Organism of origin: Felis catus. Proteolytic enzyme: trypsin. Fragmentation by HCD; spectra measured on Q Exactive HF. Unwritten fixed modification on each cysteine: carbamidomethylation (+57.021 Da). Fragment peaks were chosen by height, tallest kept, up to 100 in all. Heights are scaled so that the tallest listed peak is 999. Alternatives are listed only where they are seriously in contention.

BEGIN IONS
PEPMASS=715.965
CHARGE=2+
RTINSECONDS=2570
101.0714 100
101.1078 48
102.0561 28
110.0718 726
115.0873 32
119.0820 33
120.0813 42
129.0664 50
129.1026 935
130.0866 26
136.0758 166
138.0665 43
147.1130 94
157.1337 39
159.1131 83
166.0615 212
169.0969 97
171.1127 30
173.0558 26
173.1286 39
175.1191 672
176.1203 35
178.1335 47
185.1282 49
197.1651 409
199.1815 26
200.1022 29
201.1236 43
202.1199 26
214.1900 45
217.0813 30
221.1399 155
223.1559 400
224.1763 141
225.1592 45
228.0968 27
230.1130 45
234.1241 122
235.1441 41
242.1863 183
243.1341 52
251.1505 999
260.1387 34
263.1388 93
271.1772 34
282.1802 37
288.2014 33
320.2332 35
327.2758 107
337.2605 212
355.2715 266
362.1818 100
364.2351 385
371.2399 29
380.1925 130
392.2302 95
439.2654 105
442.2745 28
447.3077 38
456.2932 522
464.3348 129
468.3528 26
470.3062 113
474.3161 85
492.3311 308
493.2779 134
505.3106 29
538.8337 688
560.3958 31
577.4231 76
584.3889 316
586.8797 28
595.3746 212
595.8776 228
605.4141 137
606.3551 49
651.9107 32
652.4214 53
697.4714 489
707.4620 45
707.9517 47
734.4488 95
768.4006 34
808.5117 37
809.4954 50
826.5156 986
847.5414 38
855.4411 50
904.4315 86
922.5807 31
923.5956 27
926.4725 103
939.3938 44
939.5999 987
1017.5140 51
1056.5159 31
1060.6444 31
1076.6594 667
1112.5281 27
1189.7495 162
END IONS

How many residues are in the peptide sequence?
Peptide length = 12 residues.

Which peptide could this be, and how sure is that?
1) KLIHLEIKPAIR | secure

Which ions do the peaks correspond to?
101.1078 is a1; 102.0561 is imm(E); 110.0718 is imm(H); 157.1337 is internal AI-CO; 169.0969 is internal PA; 175.1191 is y1; 176.1203 is y1 iso1; 185.1282 is internal AI; 214.1900 is a2; 223.1559 is internal IH-CO; 224.1763 is b2-H2O; 225.1592 is b2-NH3; 242.1863 is b2; 243.1341 is internal LE; 251.1505 is internal IH; 271.1772 is y2-NH3; 282.1802 is internal PAI; 288.2014 is y2; 327.2758 is a3; 337.2605 is b3-H2O; 355.2715 is b3; 362.1818 is internal HLE-H2O; 364.2351 is internal LIH; 380.1925 is internal HLE; 439.2654 is y4-NH3; 456.2932 is y4; 464.3348 is a4; 470.3062 is y8 2+; 474.3161 is b4-H2O; 492.3311 is b4; 493.2779 is internal IHLE; 538.8337 is y9 2+; 577.4231 is a5; 584.3889 is y5; 595.3746 is y10 2+; 595.8776 is y10 2+ iso1; 605.4141 is b5; 651.9107 is y11 2+; 697.4714 is y6; 808.5117 is y7-H2O; 809.4954 is y7-NH3; 826.5156 is y7; 847.5414 is b7; 922.5807 is y8-NH3; 939.5999 is y8; 1076.6594 is y9; 1189.7495 is y10

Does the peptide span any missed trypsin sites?
1 altogether: after K1.

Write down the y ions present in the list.
y1, y2, y4, y5, y6, y7, y8, y9, y10 and y11.

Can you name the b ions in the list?
b2, b3, b4, b5 and b7.

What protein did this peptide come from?
Dual specificity mitogen-activated protein kinase kinase 2 (MAP2K2, A0ABI8AQM9), residues 101 to 112; the same sequence is also encoded elsewhere (other genes: 1).